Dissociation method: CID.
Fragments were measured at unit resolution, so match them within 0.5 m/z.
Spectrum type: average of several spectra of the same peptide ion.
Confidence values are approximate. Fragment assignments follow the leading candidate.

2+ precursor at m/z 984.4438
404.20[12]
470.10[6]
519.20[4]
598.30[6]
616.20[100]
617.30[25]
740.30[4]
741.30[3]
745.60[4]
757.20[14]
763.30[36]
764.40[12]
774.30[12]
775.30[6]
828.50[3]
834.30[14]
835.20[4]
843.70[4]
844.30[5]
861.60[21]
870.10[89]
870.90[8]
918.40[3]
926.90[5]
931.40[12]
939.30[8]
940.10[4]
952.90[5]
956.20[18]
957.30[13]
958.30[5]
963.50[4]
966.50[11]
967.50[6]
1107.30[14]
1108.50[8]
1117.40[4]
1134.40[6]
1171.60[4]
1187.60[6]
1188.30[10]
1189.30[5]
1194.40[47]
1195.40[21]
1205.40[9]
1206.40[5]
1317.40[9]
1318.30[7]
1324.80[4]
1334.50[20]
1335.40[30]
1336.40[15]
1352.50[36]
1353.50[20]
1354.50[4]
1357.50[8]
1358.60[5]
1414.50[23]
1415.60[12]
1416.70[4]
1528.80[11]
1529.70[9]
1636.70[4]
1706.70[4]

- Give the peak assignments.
  y4 at 404.20 | y5 at 519.20 | y6 at 616.20 | y6 iso1 at 617.30 | b7-NH3 at 757.20 | y7 at 763.30 | y7 iso1 at 764.40 | b7 at 774.30 | b7 iso1 at 775.30 | y8 at 834.30 | y8 iso1 at 835.20 | b8-NH3 at 844.30 | y16++ at 870.10 | y17++ at 926.90 | y10 at 1107.30 | y10 iso1 at 1108.50 | b10-NH3 at 1117.40 | b10 at 1134.40 | y11 at 1194.40 | y11 iso1 at 1195.40 | b11 at 1205.40 | b11 iso1 at 1206.40 | b12-H2O at 1334.50 | b12-NH3 at 1335.40 | b12-NH3 iso1 at 1336.40 | b12 at 1352.50 | b12 iso1 at 1353.50 | y12 at 1357.50 | y12 iso1 at 1358.60 | y13 at 1414.50 | y13 iso1 at 1415.60 | b16 at 1706.70

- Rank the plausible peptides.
  1. DNPLNGYSIC(cam)AFPDAADK [99%]